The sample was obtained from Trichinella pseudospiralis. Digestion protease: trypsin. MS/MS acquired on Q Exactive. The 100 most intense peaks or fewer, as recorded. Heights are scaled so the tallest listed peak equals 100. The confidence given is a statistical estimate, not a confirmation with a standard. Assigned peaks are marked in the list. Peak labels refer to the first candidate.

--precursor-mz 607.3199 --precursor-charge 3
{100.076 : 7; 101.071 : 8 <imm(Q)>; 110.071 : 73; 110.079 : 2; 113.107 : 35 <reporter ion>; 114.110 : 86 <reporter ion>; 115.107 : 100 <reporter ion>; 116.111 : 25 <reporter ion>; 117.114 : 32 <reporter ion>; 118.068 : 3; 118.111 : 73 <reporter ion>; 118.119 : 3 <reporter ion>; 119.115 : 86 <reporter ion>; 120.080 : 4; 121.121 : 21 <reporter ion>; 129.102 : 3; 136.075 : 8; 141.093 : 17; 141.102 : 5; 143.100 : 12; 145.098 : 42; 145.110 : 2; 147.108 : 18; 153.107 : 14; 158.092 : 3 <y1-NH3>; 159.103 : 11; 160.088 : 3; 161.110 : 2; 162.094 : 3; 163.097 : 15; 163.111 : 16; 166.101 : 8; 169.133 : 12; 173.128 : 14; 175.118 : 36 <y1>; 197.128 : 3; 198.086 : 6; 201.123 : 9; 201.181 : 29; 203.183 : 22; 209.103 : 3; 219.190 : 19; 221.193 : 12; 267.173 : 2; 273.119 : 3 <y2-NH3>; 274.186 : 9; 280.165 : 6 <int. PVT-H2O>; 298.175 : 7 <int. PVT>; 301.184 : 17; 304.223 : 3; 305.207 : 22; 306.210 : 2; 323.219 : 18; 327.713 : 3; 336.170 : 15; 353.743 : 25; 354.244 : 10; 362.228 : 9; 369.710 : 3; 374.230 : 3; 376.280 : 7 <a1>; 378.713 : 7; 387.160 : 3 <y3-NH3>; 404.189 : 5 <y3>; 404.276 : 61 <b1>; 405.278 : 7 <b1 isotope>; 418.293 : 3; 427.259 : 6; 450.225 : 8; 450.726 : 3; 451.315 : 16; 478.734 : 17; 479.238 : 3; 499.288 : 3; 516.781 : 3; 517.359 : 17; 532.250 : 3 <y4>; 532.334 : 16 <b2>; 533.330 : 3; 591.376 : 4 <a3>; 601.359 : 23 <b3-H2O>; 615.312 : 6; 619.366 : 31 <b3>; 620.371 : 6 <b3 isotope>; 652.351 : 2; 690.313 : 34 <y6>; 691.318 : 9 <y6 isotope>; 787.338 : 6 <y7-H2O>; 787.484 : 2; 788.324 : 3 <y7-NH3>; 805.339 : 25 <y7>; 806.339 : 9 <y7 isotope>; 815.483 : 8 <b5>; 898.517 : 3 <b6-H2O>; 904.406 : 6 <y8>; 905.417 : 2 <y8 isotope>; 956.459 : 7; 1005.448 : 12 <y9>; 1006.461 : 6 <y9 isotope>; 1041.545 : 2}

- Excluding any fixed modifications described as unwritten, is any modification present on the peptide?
  Yes, the peptide carries an iTRAQ 8-plex tag on the N-terminus.

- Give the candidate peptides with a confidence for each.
  1) [iTRAQ8plex]-VQSPVTVDGTQNDR, 99%

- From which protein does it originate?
  38 kDa excretory/secretory protein (Q8MTB3), residues 272 to 285; it is shared, with other genes numbering 2.

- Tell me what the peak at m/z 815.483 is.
  The peak at m/z 815.483 is the ion b5, which here means the first 5 residues (VQSPV), charge 1+.